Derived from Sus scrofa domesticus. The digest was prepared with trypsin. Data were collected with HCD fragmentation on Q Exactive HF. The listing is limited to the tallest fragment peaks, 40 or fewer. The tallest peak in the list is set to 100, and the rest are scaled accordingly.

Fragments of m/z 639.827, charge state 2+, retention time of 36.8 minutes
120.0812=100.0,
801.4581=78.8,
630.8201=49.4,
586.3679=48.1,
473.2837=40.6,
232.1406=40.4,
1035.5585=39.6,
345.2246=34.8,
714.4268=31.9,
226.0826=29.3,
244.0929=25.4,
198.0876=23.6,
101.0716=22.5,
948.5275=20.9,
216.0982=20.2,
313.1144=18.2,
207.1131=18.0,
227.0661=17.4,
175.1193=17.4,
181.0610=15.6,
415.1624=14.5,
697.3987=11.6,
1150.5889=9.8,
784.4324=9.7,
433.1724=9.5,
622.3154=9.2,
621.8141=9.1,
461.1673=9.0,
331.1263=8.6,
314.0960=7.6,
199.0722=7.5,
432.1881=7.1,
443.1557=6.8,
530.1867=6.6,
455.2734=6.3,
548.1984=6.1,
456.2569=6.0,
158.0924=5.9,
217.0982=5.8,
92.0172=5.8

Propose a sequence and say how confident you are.
QDSFSQLQLGR
Certainty: 99%
Other contenders: none close

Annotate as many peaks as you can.
175.1193 = y1 +R, 232.1406 = y2 +G, 345.2246 = y3 +L, 473.2837 = y4 +Q, 586.3679 = y5 +L, 714.4268 = y6 +Q, 801.4581 = y7 +S, 948.5275 = y8 +F, 1035.5585 = y9 +S, 1150.5889 = y10 +D, 244.0929 = b2 +QD, 331.1263 = b3 +S, 158.0924 = y1-NH3, 455.2734 = y4-H2O, 456.2569 = y4-NH3, 697.3987 = y6-NH3, 784.4324 = y7-NH3, 226.0826 = b2-H2O, 227.0661 = b2-NH3, 313.1144 = b3-H2O, 314.0960 = b3-NH3, 461.1673 = b4-NH3, 548.1984 = b5-NH3, 101.0716 = a1, 216.0982 = a2, 630.8201 = precursor-H2O²⁺, 120.0812 = imm F